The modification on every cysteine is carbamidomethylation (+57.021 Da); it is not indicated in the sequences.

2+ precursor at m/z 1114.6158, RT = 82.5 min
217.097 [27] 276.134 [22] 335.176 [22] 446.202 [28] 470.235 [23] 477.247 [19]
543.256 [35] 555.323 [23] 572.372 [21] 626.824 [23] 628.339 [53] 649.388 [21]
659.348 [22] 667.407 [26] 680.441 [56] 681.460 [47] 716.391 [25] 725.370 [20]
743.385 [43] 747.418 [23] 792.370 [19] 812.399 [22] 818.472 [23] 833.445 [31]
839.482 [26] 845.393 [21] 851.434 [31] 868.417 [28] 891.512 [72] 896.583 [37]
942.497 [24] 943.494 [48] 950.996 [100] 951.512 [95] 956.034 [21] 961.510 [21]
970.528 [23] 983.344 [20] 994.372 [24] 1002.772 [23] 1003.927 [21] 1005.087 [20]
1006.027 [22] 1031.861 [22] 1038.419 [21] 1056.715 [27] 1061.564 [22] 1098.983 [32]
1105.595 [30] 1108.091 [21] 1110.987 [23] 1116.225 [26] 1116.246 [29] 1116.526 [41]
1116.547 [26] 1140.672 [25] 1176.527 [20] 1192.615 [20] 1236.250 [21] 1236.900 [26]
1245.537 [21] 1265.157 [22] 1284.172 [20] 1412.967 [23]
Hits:
  ITIPEIATSELVQTCLQAIK (very likely)
Theoretical neutral mass: 2227.2134 Da; Precursor mass error: +1.6 ppm; Bonds covered: 6 of 19; Protein match: Anaphase-promoting complex subunit 1 (ANAPC1, Q9H1A4); Residues: 607-626; Protein's organism: Homo sapiens; Observed mass: 2227.217 Da
Annotated peaks:
572.37 y5
649.39 b6-H2O
667.41 b6
833.45 y7
839.48 b8
942.50 y17-NH3^2+
943.49 y8-H2O
951.00 y17^2+
961.51 y8
1105.60 precursor-H2O^2+

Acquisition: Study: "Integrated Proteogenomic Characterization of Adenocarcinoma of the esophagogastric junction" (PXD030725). Origin (species): Homo sapiens. Sample details: material: esophagogastric junction tissue. Protease: trypsin. The measurements were made on autoflex.